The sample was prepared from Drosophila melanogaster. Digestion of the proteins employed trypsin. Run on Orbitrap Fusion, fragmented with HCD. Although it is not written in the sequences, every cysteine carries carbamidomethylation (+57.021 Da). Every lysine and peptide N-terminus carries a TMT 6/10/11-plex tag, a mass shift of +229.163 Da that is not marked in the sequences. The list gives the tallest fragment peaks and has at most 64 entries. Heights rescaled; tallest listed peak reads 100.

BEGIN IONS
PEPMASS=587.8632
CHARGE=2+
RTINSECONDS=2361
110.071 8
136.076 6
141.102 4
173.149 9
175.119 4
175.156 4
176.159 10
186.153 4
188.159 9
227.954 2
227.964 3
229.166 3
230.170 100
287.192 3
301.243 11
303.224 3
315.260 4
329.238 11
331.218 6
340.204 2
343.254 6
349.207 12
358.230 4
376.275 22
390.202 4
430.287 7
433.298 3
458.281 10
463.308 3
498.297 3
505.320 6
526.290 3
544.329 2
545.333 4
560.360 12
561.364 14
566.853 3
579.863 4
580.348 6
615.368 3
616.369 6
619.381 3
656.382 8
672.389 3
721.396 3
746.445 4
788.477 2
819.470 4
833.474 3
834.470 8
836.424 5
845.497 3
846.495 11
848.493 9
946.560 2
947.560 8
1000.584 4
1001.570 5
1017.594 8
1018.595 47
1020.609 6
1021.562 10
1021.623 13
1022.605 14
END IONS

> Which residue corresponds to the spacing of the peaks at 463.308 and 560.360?
The gap equals 97.052 and corresponds to proline (P), which has a residue mass of 97.053.

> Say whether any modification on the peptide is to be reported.
No, nothing to report.

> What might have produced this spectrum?
- VTGGAPSK [0.99]

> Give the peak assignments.
230.170 [intact tag]; 376.275 [y1]; 560.360 [y3]; 301.243 [a1]; 329.238 [b1]; 846.495 [y7]; 430.287 [b2]; 463.308 [y2]; 615.368 [b5]; 544.329 [b4]

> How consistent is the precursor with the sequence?
The calculated value is m/z 587.8634, and the resulting error is -0.4 ppm.